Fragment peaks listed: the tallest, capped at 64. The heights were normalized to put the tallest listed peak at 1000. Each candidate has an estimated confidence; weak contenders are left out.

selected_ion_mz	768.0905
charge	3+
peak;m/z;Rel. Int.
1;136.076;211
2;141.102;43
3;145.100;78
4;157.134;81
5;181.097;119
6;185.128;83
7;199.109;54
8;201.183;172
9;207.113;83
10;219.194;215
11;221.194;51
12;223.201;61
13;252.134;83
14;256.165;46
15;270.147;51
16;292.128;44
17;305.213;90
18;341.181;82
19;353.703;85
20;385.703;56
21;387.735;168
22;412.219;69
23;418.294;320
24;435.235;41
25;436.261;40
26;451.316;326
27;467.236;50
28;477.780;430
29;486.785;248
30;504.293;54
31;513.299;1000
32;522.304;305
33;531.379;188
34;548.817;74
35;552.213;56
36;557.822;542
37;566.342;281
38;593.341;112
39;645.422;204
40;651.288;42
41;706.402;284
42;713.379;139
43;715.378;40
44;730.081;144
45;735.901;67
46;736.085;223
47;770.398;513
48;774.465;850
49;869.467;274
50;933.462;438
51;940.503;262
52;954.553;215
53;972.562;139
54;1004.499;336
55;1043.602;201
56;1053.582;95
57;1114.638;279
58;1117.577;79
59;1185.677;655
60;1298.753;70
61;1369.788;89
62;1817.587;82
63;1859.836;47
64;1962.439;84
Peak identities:
451.316,y1 +K(+304.21)
566.342,y2 +D
713.379,y3 +M(+15.99)
770.398,y4 +G
385.703,y4++
933.462,y5 +Y
467.236,y5++
1004.499,y6 +A
1117.577,y7 +I
418.294,b1 +(+304.21)-I
531.379,b2 +I
645.422,b3 +N
774.465,b4 +E
972.562,b6 +PT
1043.602,b7 +A
1114.638,b8 +A
1185.677,b9 +A
1298.753,b10 +I
1369.788,b11 +A
706.402,y4-CH4SO
353.703,y4-CH4SO++
869.467,y5-CH4SO
435.235,y5-CH4SO++
940.503,y6-CH4SO
1053.582,y7-CH4SO
954.553,b6-H2O
157.134,int(AI-CO)
181.097,int(PT-H2O)
185.128,int(AI)
199.109,int(PT)
252.134,int(PTA-H2O)
256.165,int(AAI)
270.147,int(PTA)
292.128,int(AYG)
341.181,int(PTAA)
412.219,int(PTAAA)
136.076,immonium Y
305.213,whole tag
Top candidate: (+304.21)-IINEPTAAAIAYGM(+15.99)DK(+304.21)
Reliability: 0.99
Modified residues: an iTRAQ 8-plex tag on the N-terminus, oxidation on M14 and an iTRAQ 8-plex tag on K16; Monoisotopic mass: 2301.2500 Da; Precursor error: -0.1 ppm; Share of listed intensity explained: 63%; Measured neutral mass: 2301.250 Da; Stretches of unproven order: P5-T6

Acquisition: The sample derives from Phaeodactylum tricornutum. Spectrometer: LTQ Orbitrap Velos.